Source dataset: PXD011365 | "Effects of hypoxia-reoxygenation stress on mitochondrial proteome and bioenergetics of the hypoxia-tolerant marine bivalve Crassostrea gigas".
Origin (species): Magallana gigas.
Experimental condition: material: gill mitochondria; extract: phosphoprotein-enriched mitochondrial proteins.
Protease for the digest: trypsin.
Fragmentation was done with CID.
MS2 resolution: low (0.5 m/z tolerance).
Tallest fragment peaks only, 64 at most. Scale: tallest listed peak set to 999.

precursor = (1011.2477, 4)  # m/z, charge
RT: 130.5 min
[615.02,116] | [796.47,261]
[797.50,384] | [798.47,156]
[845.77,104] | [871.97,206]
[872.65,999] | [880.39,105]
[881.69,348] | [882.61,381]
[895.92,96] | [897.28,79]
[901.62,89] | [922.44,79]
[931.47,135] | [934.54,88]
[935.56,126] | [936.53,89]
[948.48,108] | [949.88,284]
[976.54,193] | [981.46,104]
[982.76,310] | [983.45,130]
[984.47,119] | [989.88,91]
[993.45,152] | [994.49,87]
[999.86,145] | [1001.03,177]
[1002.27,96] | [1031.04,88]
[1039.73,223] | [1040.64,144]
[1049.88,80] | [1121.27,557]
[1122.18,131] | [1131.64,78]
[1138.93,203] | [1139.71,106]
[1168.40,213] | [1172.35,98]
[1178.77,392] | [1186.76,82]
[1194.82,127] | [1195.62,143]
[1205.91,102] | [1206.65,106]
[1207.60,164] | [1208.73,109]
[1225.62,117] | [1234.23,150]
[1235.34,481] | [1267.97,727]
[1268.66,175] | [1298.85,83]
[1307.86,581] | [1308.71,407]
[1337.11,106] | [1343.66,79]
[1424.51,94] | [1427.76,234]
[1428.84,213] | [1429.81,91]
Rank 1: LQTGEVVESVKDAAPEFYDTVPTTGYFYSGANTEVKK via the M+1 peak - more likely than not, 70%; else LQTGEVVESVKDAAPEFYDTVPTTGYFYSGAN(deam)TEVKK - less likely, 10%; else none of these - less likely, 20%
The extra dalton could be deamidation or an isotope peak.
Neutral mass: 4040.962 Da (M+1 peak)
Assigned peaks, taking the likeliest candidate:
[615.02,116] = n/a | [796.47,261] = n/a
[797.50,384] = n/a | [798.47,156] = n/a
[845.77,104] = n/a | [871.97,206] = n/a
[872.65,999] = n/a | [880.39,105] = n/a
[881.69,348] = n/a | [882.61,381] = n/a
[895.92,96] = n/a | [897.28,79] = n/a
[901.62,89] = n/a | [922.44,79] = y17-H2O++
[931.47,135] = y17++ | [934.54,88] = n/a
[935.56,126] = n/a | [936.53,89] = n/a
[948.48,108] = n/a | [949.88,284] = n/a
[976.54,193] = n/a | [981.46,104] = n/a
[982.76,310] = b18++ | [983.45,130] = n/a
[984.47,119] = n/a | [989.88,91] = n/a
[993.45,152] = n/a | [994.49,87] = n/a
[999.86,145] = n/a | [1001.03,177] = n/a
[1002.27,96] = n/a | [1031.04,88] = n/a
[1039.73,223] = y19++ | [1040.64,144] = n/a
[1049.88,80] = n/a | [1121.27,557] = y20++
[1122.18,131] = n/a | [1131.64,78] = n/a
[1138.93,203] = n/a | [1139.71,106] = n/a
[1168.40,213] = n/a | [1172.35,98] = n/a
[1178.77,392] = n/a | [1186.76,82] = n/a
[1194.82,127] = y21++ | [1195.62,143] = n/a
[1205.91,102] = n/a | [1206.65,106] = n/a
[1207.60,164] = n/a | [1208.73,109] = n/a
[1225.62,117] = y11-H2O+ | [1234.23,150] = n/a
[1235.34,481] = n/a | [1267.97,727] = n/a
[1268.66,175] = b12-NH3+ | [1298.85,83] = n/a
[1307.86,581] = y23++ | [1308.71,407] = n/a
[1337.11,106] = n/a | [1343.66,79] = n/a
[1424.51,94] = n/a | [1427.76,234] = b14+
[1428.84,213] = b14+ isotope | [1429.81,91] = n/a